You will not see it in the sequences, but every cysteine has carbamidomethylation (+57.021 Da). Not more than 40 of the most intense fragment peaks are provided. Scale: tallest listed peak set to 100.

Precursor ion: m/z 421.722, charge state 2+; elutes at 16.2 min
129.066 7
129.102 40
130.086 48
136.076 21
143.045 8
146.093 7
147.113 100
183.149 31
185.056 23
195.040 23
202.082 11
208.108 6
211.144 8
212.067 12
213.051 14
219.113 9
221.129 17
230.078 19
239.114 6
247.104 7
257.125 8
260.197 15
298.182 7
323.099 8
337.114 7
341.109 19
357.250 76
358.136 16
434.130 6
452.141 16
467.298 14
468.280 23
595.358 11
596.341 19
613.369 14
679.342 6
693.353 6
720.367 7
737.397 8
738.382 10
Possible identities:
#1 DNQQPIK 99%
Modifications: none; Molecular formula: C35H59N11O13; Bond coverage: 5 of 6; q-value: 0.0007; From protein: Pre-mRNA 3' end processing protein WDR33-like isoform X1 (LOC113492866, A0A7E5VDM2); Species: Trichoplusia ni; Measured neutral mass: 841.429 Da; Stretches of unproven order: D1-N2
Peak assignments:
- 147.113: y1 +K
- 260.197: y2 +I
- 357.250: y3 +P
- 613.369: y5 +QQ
- 230.078: b2 +DN
- 358.136: b3 +Q
- 129.102: y1-H2O
- 130.086: y1-NH3
- 467.298: y4-H2O
- 468.280: y4-NH3
- 596.341: y5-NH3
- 212.067: b2-H2O
- 213.051: b2-NH3
- 341.109: b3-NH3
- 202.082: a2
- 183.149: internal-PI-CO
- 211.144: internal-PI
- 257.125: internal-QQ

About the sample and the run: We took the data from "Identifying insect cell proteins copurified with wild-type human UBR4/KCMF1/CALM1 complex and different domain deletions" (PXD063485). The material is from Trichoplusia ni. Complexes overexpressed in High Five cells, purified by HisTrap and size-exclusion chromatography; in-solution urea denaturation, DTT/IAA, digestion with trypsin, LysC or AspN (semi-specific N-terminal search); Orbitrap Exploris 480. The sample: strain: High Five cells; material: purified recombinant human UBR4/KCMF1/CALM1 complex with copurified insect proteins; extract: HisTrap affinity and size-exclusion purification. Digestion was done with trypsin. These are HCD spectra acquired on Orbitrap Exploris 480.